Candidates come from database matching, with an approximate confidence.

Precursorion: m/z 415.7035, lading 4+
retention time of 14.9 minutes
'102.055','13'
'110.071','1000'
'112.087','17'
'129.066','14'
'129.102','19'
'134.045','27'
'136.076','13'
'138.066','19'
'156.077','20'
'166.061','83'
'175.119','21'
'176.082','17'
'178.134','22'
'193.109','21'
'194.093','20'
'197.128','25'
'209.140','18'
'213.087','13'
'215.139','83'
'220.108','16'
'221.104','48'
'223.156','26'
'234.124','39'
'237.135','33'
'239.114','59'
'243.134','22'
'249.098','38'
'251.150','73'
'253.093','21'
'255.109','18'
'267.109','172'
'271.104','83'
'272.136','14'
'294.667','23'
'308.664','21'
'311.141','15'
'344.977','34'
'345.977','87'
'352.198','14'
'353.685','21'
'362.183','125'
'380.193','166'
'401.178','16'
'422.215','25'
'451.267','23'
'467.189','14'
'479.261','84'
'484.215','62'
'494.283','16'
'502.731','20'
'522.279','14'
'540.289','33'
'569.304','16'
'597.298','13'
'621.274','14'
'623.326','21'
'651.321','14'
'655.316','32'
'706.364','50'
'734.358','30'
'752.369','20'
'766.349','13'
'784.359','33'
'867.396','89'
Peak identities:
m/z 102.055: imm E
m/z 110.071: imm H
m/z 112.087: imm R-17
m/z 134.045: y1
m/z 209.140: int(VH-28)
m/z 215.139: int(EI-28)
m/z 223.156: a2
m/z 237.135: int(VH)
m/z 239.114: int(HE-28)
m/z 243.134: int(EI)
m/z 249.098: int(HE-18)
m/z 251.150: b2
m/z 253.093: y2-18
m/z 267.109: int(HE)
m/z 271.104: y2
m/z 272.136: int(DR)
m/z 352.198: a3
m/z 362.183: b3-18
m/z 380.193: b3
m/z 401.178: int(EDR)
m/z 479.261: int(HEIV)
m/z 522.279: y4-18
m/z 540.289: y4
m/z 655.316: y5
m/z 766.349: y6-18
m/z 784.359: y6
m/z 867.396: y7-64
Match: IHEIVHM[+15.9949]EDRIHD
Estimated confidence: confident, 98%
Chemical formula: C70H110N22O23S
Precursor mass error: +0.8 ppm
Explained intensity: 71%
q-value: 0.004
Residues the ladder does not order: I1-H2, I4-M7, R10-I11

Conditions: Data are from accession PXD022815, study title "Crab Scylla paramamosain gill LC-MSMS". The sample under study is from Scylla paramamosain. The protease here was trypsin. Acquired on Orbitrap Fusion Lumos with HCD.